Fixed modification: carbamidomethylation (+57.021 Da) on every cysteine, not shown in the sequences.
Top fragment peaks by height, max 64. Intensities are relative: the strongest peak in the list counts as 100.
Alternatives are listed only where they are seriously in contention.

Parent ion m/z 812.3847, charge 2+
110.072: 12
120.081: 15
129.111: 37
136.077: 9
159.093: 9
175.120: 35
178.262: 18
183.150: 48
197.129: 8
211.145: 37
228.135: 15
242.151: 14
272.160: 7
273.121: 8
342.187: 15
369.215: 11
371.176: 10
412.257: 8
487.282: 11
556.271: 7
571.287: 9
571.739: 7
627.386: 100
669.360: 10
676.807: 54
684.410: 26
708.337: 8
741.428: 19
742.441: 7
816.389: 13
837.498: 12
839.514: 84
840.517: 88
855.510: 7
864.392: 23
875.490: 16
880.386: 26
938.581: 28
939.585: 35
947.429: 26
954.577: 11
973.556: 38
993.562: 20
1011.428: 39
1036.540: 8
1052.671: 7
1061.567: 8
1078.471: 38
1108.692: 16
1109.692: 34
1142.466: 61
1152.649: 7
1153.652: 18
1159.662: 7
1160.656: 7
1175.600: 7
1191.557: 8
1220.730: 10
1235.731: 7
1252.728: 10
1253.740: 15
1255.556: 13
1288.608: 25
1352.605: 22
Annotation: 175.120 y(1), 272.160 b(3), 342.187 internal-PIM, 369.215 b(4), 571.739 y(10)++, 676.807 y(12)++, 708.337 y(6), 816.389 y(8)-CH4SO, 880.386 y(8), 947.429 y(9)-CH4SO, 1011.428 y(9), 1078.471 y(10)-CH4SO, 1142.466 y(10), 1191.557 y(11)-CH4SO, 1255.556 y(11), 1288.608 y(12)-CH4SO, 1352.605 y(12)
Candidates: {"TGLPIMMGDSDIM[Oxidation]AR": 0.95}
Chemical formula: C66H114N18O23S3
Theoretical neutral mass: 1622.7466 Da
Intensity explained: 30%
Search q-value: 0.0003
Protein: mRNA-binding protein (RHE_CH02699, Q2K6R6)
Protein positions: 154-168
Species: Rhizobium etli
Observed mass: 1622.755 Da
Residues whose order the peaks leave open: T1-L3, G8-D9, S10-A14

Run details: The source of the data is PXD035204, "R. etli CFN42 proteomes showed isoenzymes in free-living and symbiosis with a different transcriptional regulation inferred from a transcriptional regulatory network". Derived from Rhizobium etli CFN 42. Comparative proteomics of Rhizobium etli CFN42 grown free-living for 6 h in ammonium-succinate minimal medium versus bacteroids isolated from Phaseolus vulgaris nodules at 18 days post-inoculation. Protein profiles were used to identify condition-specific isoenzymes and to infer transcriptional regulatory networks for each state. Experimental condition: strain: CFN42; material: bacteroids from root nodules; setting: symbiosis with Phaseolus vulgaris; time: 18 days post-inoculation. Protein cleavage by trypsin. Data were collected with HCD fragmentation on LTQ.